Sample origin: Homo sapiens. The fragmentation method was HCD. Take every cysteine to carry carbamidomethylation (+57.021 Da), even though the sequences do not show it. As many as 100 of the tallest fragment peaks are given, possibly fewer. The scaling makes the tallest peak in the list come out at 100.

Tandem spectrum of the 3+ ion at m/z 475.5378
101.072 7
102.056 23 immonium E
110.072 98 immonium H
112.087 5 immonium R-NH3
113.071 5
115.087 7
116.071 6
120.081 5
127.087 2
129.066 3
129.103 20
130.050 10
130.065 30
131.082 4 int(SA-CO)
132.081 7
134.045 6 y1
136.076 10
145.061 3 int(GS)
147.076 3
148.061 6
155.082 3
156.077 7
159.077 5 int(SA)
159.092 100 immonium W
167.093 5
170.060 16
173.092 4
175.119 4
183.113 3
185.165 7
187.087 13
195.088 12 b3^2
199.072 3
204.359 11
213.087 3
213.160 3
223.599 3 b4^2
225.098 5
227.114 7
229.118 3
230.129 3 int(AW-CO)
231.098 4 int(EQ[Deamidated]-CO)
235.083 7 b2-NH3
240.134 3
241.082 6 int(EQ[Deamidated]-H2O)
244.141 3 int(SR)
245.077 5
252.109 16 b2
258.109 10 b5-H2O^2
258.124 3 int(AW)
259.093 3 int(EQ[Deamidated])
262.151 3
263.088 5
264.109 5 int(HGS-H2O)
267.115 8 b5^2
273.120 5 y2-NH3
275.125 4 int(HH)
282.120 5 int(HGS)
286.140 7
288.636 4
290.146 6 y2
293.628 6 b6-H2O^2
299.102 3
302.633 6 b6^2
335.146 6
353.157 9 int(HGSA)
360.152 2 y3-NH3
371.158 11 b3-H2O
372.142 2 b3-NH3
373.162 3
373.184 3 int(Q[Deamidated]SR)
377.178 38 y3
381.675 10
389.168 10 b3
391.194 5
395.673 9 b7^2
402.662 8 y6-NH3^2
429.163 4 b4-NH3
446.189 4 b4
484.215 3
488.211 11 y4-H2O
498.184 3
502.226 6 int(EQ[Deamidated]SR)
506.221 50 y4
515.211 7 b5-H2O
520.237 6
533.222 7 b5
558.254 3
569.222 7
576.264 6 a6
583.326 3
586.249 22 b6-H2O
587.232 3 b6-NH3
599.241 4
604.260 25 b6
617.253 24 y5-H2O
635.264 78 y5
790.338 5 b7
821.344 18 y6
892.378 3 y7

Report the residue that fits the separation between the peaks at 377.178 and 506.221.
Delta = 129.043; match: glutamine (Q) with deamidation (residue mass 129.043).

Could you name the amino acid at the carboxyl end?
Residue: aspartate (D).

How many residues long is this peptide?
The peptide is 12 residues long.

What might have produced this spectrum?
NHHGSAWEQ[Deamidated]SRD
Confidence: 99%

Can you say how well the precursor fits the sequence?
Theory gives m/z 475.5361; the error is then +3.6 ppm.

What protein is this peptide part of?
Filaggrin (FLG, P20930), residues 320 to 331.

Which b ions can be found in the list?
b2, b3, b4, b5, b6 and b7.

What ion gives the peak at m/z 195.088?
At m/z 195.088 the ion is b3^2, which denotes the first 3 residues (NHH), charge 2+.